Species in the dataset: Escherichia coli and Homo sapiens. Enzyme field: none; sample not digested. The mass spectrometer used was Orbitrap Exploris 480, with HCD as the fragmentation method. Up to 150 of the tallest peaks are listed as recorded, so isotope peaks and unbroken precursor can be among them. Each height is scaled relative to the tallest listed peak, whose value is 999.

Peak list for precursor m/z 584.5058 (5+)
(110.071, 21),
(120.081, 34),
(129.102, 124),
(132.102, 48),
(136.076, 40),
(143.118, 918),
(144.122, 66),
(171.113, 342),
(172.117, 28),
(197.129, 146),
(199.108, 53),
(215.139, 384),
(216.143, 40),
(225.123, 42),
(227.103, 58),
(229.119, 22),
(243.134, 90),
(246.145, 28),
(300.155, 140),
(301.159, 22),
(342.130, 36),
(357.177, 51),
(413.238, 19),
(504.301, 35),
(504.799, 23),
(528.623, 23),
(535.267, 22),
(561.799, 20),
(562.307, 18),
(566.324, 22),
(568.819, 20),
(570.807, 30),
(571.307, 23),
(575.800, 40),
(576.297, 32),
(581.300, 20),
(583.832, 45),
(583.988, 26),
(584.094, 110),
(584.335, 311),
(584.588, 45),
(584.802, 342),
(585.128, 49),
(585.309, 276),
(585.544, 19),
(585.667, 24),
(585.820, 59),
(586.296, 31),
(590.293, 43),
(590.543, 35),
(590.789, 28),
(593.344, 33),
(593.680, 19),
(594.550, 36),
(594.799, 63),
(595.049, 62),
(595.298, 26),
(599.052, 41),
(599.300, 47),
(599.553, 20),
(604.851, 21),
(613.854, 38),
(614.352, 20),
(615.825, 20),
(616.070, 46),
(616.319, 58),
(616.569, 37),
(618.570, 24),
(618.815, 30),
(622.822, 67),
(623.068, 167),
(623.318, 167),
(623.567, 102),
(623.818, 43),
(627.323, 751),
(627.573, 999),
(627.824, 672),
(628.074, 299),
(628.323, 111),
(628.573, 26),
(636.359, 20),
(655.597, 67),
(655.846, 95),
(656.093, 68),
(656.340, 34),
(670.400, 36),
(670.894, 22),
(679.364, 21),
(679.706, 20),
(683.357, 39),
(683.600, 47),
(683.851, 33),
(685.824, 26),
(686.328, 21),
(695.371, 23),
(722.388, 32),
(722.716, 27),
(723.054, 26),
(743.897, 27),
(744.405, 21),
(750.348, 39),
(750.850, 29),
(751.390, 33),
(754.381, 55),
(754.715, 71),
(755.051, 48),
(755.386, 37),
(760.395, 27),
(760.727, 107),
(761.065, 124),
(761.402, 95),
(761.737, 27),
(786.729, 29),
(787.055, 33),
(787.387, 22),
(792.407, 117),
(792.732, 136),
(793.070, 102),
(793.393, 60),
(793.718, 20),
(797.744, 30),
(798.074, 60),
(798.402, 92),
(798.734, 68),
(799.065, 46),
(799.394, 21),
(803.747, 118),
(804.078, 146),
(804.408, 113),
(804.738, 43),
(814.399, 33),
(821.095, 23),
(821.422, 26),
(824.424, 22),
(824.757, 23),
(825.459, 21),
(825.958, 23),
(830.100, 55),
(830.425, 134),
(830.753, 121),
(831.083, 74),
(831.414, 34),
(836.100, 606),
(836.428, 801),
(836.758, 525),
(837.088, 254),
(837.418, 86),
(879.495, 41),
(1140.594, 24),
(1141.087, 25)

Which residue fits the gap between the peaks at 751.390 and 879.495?
The step is 128.105; lysine (K) has residue mass 128.095 and matches it.

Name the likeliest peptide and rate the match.
GLELPEDEEEKKKQEEKKTKFENL [99%]

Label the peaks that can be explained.
a2 = 143.118, y20+++ M+1 = 836.428, y20+++ = 836.100, y20+++ M+2 = 836.758, b2 = 171.113, y20+++ M+3 = 837.088, y19+++ M+1 = 804.078, b3 = 300.155, y18+++ M+1 = 761.065, y19+++ = 803.747, y19+++ M+2 = 804.408, y18+++ = 760.727, y18+++ M+2 = 761.402, a2 M+1 = 144.122, b13-H2O++ = 754.381, y3-H2O = 357.177, y1 = 132.102, y19+++ M+3 = 804.738, y7 = 879.495, int. PED = 342.130, y8++ = 504.301, imm F = 120.081, y6 = 751.390, y14+++ = 593.344, y17+++ = 722.388, y2 = 246.145, b2 M+1 = 172.117, y18+++ M+3 = 761.737, y18++ M+1 = 1141.087, y18++ = 1140.594, y13++ M+1 = 825.958, y8++ M+1 = 504.799, y2-NH3 = 229.119, b3 M+1 = 301.159, y16+++ = 679.364, y13++ = 825.459, y15+++ = 636.359, y9++ = 568.819, y14+++ M+1 = 593.680, b4 = 413.238

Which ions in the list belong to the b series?
b2, b3 and b4.